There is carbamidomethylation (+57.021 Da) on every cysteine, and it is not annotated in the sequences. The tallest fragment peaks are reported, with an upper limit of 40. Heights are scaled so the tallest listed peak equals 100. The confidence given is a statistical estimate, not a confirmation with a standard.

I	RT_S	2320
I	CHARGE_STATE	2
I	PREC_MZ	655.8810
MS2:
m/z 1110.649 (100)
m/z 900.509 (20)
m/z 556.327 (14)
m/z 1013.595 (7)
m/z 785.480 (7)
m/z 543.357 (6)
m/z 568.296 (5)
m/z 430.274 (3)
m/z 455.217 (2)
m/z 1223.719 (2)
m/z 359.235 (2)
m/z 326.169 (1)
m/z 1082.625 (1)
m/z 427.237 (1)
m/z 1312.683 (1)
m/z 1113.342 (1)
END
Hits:
  SIPLDEIIAIAR, 0.99
Modified residues: none
Formula: C59H103N15O18
Theoretical neutral mass: 1309.7606 Da
Share of listed intensity explained: 88%
Backbone bonds with an ion: 8 of 11
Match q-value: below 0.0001
Protein's organism: Periconia digitata
Peak annotations:
internal PLD: 326.169
y3+: 359.235
y4+: 430.274
y5+: 543.357
internal PLDEI: 568.296
y7+: 785.480
y8+: 900.509
y9+: 1013.595
y10+: 1110.649
y11+: 1223.719

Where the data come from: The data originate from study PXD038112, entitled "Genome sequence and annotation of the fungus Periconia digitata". Sample origin: Periconia digitata. Sample details: strain: Y3 (CNCM I-4278); material: mycelium. Protease: trypsin. Measurements were performed with timsTOF Pro as the instrument.